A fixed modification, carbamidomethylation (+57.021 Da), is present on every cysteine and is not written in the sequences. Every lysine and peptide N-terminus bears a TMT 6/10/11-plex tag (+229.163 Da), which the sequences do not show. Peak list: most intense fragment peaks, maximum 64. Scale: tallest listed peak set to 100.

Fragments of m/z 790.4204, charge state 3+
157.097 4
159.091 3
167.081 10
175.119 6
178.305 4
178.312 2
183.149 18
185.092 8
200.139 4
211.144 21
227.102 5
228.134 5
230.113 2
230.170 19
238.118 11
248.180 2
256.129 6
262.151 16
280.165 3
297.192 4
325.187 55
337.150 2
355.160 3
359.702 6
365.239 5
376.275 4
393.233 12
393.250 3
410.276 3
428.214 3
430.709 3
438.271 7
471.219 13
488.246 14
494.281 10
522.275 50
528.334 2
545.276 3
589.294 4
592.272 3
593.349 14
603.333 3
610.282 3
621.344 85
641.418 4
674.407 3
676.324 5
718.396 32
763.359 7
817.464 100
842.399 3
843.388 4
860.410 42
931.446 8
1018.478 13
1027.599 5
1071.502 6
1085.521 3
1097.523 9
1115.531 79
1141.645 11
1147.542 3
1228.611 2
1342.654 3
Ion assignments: 817.464 = b5+, 621.344 = b3+, 1115.531 = y11+, 325.187 = int PLN, 522.275 = b2+, 860.410 = y8+, 718.396 = b4+, 211.144 = int PL, 230.170 = cleaved tag, 183.149 = int PL-CO, 262.151 = y2+, 593.349 = a3+, 488.246 = y4+, 1018.478 = y10+, 471.219 = y4-NH3+, 393.233 = b1+, 1141.645 = b8+, 238.118 = int PSA-H2O, 167.081 = int PS-H2O, 494.281 = a2+, 1097.523 = y11-H2O+, 185.092 = int PS, 931.446 = y9+, 763.359 = y7+, 438.271 = int PLNI, 175.119 = y1+, 256.129 = int PSA, 676.324 = y6+, 1027.599 = b7+, 228.134 = int LN, 227.102 = int PE, 365.239 = a1+, 200.139 = int LN-CO, 589.294 = y5+, 157.097 = int PS-CO, 843.388 = y8-NH3+, 842.399 = y8-H2O+, 393.250 = int VPVP, 1342.654 = y13+, 603.333 = b3-H2O+, 430.709 = y8++, 1228.611 = y12+
Possible peptides:
* YEVPVPLNIPSAPSSTPESR | 99%
Molecular formula: C103[13C]4H170N25[15N]O34 | Precursor error: -3.5 ppm | Intensity explained: 91% | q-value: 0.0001 | Protein match: Sucrase-isomaltase, intestinal (Mgam, A0A571BF69) | Location: 2825-2844 | Organism: Mus musculus | Precursor neutral mass: 2368.239 Da

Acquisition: This sample is of Mus musculus origin. Gnotobiotic mice were colonized with a bacterial consortium, a fungal consortium, both, or kept germ-free to study how gut fungi change the host proteome. Jejunal tissue was analysed with TMT 6-plex labelling, with several samples mixed in each run. Sample conditions: material: jejunal tissue. The sample was digested using trypsin. Mass spectrometer: Orbitrap Fusion Lumos. Fragmentation method: HCD.